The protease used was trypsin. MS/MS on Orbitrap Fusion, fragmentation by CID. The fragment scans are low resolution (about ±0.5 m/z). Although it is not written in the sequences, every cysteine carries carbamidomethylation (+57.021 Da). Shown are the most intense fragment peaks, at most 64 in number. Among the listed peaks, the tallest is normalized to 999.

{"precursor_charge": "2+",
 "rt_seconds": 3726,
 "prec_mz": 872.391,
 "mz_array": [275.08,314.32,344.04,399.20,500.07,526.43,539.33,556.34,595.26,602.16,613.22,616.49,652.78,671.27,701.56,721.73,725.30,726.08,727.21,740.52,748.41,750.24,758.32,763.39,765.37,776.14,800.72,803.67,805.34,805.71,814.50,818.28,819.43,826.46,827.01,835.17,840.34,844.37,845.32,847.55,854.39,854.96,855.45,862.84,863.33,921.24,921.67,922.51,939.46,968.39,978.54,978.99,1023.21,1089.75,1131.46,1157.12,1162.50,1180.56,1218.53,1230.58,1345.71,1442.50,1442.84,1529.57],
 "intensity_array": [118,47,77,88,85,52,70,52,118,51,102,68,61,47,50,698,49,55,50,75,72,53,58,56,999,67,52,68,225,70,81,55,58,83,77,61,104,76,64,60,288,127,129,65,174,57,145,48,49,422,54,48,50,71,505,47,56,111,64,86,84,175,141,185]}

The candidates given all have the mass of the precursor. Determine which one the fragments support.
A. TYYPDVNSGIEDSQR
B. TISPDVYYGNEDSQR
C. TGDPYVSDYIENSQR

Candidate B.

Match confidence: 99%
What each peak is:
mz,ion
399.20,b4
595.26,b6-18
613.22,b6
721.73,y12^2+
758.32,b7-18
765.37,y13^2+
805.34,y7
863.33,precursor-18^2+
939.46,b8
968.39,y8
978.54,b9-18
1131.46,y9
1230.58,y10
1345.71,y11
1442.50,y12
1529.57,y13